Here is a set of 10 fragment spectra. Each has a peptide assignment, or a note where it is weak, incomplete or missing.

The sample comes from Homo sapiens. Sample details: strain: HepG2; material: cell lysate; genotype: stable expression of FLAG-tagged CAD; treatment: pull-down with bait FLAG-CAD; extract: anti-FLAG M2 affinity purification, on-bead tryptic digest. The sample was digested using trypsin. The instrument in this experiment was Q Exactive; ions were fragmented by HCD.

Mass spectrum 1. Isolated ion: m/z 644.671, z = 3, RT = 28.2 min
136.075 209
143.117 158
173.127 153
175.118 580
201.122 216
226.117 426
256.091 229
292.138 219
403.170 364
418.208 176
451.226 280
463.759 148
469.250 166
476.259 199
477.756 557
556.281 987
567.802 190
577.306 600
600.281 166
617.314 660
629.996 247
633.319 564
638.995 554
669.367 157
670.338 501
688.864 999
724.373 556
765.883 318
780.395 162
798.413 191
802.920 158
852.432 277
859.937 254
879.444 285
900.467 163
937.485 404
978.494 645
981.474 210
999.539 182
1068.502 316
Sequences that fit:
- (cam)-RNLDIERPTYTNLNR (80%)
Matched peaks: 175.118: y1, 780.395: y6, 978.494: y8, 567.802: y9^2, 688.864: y11^2, 802.920: y13^2, 859.937: y14^2, 556.281: b4, 669.367: b5, 798.413: b6, 477.756: b7^2, 765.883: b12^2, 879.444: b14^2, 937.485: b7-NH3, 638.995: precursor-NH3^3, 136.075: Imm-Y

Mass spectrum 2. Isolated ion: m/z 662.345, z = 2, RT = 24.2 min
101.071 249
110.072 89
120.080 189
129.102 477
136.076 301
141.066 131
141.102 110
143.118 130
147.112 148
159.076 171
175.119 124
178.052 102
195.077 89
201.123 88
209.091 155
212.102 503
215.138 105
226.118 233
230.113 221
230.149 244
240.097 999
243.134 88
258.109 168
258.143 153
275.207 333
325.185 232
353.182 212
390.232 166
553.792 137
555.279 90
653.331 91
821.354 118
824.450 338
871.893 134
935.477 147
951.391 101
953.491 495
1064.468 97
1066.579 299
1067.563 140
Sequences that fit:
- E(cam)AIEGTYIDKK (40%)
- (cam)-EAIEGTYIDKK (20%)
Matched peaks (best match): 147.112: y1, 275.207: y2, 390.232: y3, 824.450: y7, 953.491: y8, 1066.579: y9, 258.109: b2, 821.354: b7, 129.102: y1-H2O, 325.185: y5-NH3^2, 935.477: y8-H2O, 240.097: b2-H2O, 353.182: b3-H2O, 159.076: a1, 230.113: a2, 653.331: precursor-H2O^2, 215.138: int IE-CO, 243.134: int IE, 136.076: Imm-Y

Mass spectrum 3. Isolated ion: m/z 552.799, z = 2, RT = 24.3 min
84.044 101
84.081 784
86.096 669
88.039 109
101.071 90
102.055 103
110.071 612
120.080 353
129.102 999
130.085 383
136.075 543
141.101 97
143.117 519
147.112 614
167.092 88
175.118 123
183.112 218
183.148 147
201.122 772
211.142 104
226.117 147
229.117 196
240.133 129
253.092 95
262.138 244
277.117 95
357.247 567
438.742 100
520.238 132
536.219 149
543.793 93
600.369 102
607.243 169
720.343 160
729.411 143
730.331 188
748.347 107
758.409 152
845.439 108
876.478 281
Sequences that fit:
- EVFEKDPIK (99%)
Matched peaks: 147.112: y1, 357.247: y3, 600.369: y5, 729.411: y6, 876.478: y7, 438.742: y7^2, 229.117: b2, 748.347: b6, 129.102: y1-H2O, 130.085: y1-NH3, 730.331: b6-H2O, 102.055: a1, 201.122: a2, 543.793: precursor-H2O^2, 183.148: int PI-CO, 211.142: int PI, 277.117: int FE, 520.238: int FEKD, 84.044: Imm-E-H2O, 84.081: Imm-K-NH3, 86.096: Imm-L/I, 88.039: Imm-D, 120.080: Imm-F

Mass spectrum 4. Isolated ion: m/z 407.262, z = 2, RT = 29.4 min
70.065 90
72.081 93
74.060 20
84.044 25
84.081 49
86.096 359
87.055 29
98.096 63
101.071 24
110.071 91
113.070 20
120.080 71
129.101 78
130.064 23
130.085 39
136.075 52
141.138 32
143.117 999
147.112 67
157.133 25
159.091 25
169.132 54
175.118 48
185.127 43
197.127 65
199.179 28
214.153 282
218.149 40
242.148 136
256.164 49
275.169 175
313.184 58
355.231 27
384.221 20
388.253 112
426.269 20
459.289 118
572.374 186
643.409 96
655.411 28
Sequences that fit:
- (cam)-AIIALQK (70%)
Matched peaks: 147.112: y1, 275.169: y2, 388.253: y3, 459.289: y4, 572.374: y5, 242.148: b2, 355.231: b3, 426.269: b4, 129.101: y1-H2O, 130.085: y1-NH3, 101.071: a1, 214.153: a2, 157.133: int IA-CO, 185.127: int IA, 313.184: int ALQ, 84.044: Imm-Q-NH3, 84.081: Imm-K-NH3, 86.096: Imm-L/I

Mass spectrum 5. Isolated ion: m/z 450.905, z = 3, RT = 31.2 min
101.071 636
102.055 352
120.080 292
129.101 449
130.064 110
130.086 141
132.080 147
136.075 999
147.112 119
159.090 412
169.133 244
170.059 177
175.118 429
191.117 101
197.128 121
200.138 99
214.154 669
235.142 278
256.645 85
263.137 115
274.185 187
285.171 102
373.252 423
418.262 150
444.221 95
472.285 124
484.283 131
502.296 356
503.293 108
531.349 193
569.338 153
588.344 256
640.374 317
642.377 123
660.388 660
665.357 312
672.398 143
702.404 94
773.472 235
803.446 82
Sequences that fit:
- WKEIEYEVVR (99%)
Matched peaks: 175.118: y1, 274.185: y2, 373.252: y3, 502.296: y4, 665.357: y5, 444.221: b3, 484.283: y4-H2O, 102.055: Imm-E, 136.075: Imm-Y, 159.090: Imm-W

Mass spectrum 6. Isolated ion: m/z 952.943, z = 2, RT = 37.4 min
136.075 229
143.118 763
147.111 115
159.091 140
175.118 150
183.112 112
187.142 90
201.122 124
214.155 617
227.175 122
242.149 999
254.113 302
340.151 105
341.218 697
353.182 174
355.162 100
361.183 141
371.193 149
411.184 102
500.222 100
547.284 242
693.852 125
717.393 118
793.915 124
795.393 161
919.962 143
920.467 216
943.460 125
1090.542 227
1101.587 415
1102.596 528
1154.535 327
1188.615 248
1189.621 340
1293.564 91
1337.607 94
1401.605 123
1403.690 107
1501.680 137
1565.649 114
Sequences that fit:
- (cam)-IAVYSC(cam)PFDGM(ox)ITETK (40%)
Matched peaks: 147.111: y1, 795.393: y7, 1154.535: y10, 1401.605: y12, 242.149: b2, 341.218: b3, 1090.542: y10-CH4SO, 1337.607: y12-CH4SO, 143.118: a1, 214.155: a2, 136.075: Imm-Y

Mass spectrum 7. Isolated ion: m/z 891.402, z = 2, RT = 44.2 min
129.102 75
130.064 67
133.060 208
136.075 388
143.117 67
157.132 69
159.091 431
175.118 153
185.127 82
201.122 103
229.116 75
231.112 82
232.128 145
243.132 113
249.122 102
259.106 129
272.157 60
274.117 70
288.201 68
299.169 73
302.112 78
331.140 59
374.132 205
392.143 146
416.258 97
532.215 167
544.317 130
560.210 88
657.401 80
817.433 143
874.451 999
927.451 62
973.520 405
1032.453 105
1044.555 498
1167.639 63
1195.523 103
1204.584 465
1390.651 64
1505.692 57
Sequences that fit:
- EFDWC(cam)AVGC(cam)IQQLR (99%)
Matched peaks: 175.118: y1, 288.201: y2, 416.258: y3, 544.317: y4, 657.401: y5, 817.433: y6, 874.451: y7, 973.520: y8, 1044.555: y9, 1204.584: y10, 1390.651: y11, 1505.692: y12, 392.143: b3, 259.106: b2-H2O, 374.132: b3-H2O, 560.210: b4-H2O, 249.122: a2, 274.117: int DW-CO, 302.112: int DW, 331.140: int C(cam)AV, 159.091: Imm-W

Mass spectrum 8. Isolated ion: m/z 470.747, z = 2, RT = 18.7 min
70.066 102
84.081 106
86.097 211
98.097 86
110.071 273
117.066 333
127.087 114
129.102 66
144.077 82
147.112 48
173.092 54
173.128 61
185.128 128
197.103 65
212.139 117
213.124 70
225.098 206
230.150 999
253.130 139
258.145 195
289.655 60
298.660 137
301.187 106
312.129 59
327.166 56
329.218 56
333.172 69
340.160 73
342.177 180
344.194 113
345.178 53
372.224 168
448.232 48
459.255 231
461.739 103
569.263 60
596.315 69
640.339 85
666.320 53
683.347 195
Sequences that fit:
- QQPQPSQK (55%)
Matched peaks: 147.112: y1, 459.255: y4, 666.320: b6, 129.102: y1-H2O, 258.145: y2-NH3, 344.194: y3-H2O, 345.178: y3-NH3, 461.739: precursor-H2O^2, 70.066: Imm-P, 84.081: Imm-K-NH3

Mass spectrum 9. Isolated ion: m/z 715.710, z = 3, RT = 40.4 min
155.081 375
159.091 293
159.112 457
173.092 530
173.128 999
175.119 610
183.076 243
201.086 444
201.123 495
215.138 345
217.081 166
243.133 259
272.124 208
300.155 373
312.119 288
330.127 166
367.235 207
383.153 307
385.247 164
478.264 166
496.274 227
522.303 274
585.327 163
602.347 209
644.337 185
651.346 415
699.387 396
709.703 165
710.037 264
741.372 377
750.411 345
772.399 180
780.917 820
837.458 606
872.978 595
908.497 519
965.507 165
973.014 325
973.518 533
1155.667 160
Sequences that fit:
- EAEAAIYH(cam)LQLFEELRR (85%)
Matched peaks: 175.119: y1, 602.347: y9^2, 699.387: y10^2, 780.917: y11^2, 837.458: y12^2, 872.978: y13^2, 908.497: y14^2, 973.014: y15^2, 201.086: b2, 330.127: b3, 772.399: y11-NH3^2, 183.076: b2-H2O, 312.119: b3-H2O, 383.153: b4-H2O, 173.092: a2, 709.703: precursor-H2O^3, 710.037: precursor-NH3^3, 215.138: int EL-CO, 243.133: int EL, 272.124: int AEA, 973.518: y15^2 isotope

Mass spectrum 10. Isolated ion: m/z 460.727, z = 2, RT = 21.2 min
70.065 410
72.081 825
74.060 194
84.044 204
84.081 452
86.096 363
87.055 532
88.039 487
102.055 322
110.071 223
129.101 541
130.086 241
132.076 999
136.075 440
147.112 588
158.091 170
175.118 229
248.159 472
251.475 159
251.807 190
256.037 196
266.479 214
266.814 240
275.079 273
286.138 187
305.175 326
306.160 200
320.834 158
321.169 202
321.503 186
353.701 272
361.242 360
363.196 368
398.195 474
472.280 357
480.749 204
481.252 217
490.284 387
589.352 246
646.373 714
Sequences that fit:
- NC(cam)GVELTK (99%)
Matched peaks: 147.112: y1, 248.159: y2, 361.242: y3, 490.284: y4, 589.352: y5, 646.373: y6, 275.079: b2, 129.101: y1-H2O, 130.086: y1-NH3, 87.055: a1, 286.138: int GVE, 72.081: Imm-V, 74.060: Imm-T, 84.044: Imm-E-H2O, 84.081: Imm-K-NH3, 86.096: Imm-L/I, 102.055: Imm-E